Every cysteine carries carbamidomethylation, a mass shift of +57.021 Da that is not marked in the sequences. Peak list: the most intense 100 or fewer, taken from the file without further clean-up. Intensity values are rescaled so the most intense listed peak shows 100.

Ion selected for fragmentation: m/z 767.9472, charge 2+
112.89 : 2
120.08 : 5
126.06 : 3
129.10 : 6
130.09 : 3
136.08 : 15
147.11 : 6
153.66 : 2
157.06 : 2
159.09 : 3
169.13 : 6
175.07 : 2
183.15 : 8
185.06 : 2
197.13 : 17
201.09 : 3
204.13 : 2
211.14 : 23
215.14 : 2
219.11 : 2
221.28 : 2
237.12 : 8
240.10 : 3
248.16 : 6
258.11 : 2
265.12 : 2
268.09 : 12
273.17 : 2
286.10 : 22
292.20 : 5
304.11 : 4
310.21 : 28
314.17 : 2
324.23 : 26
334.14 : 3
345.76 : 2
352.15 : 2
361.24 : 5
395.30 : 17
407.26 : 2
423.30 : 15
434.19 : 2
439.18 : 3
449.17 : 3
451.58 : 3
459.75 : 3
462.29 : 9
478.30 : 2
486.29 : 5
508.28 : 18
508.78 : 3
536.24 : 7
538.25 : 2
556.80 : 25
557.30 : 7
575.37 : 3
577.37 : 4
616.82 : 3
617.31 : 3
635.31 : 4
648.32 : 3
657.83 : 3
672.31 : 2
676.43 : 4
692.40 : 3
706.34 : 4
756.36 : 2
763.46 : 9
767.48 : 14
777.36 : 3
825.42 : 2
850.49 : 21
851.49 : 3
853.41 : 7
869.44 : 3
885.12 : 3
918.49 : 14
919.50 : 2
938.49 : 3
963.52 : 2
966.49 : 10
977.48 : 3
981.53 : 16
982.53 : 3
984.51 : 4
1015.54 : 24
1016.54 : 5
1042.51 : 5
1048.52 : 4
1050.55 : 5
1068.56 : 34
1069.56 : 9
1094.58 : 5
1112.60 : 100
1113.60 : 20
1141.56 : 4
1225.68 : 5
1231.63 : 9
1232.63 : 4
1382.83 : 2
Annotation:
147.11,y1 +K
407.26,y3 +FL
478.30,y4 +A
577.37,y5 +V
692.40,y6 +D
918.49,y8 +PE
459.75,y8++
1015.54,y9 +P
508.28,y9++
1112.60,y10 +P
556.80,y10++
1225.68,y11 +L
197.13,b2 +VP
310.21,b3 +L
423.30,b4 +L
129.10,y1-H2O
130.09,y1-NH3
1094.58,y10-H2O
292.20,b3-H2O
169.13,a2
395.30,a4
324.23,internal PLL
439.18,internal PPED
536.24,internal PPPED
538.25,internal PPEDV
635.31,internal PPPEDV
120.08,immonium F
508.78,y9++ isotope
557.30,y10++ isotope
919.50,y8 isotope
1016.54,y9 isotope
1113.60,y10 isotope
Sequences that fit:
* VPLLPPPEDVAFLK [high, 99%]
Error: -0.5 ppm
Share of listed intensity explained: 50%
Cleavages seen: 10 of 13
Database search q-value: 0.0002
Organism: Saccharomyces cerevisiae
Neutral mass: 1533.880 Da
Order not shown by the fragments: V1-P2, P7-E8, F12-L13

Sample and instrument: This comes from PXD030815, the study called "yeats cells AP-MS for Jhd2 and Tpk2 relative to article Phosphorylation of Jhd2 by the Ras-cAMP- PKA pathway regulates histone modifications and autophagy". Species: Saccharomyces cerevisiae. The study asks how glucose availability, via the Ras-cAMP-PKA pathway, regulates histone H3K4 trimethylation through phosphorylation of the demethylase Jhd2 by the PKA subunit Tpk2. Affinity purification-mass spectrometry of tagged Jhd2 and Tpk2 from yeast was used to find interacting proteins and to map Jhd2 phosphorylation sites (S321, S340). Protein digestion was performed with trypsin. Tandem mass spectra were obtained on Q Exactive HF by means of HCD fragmentation.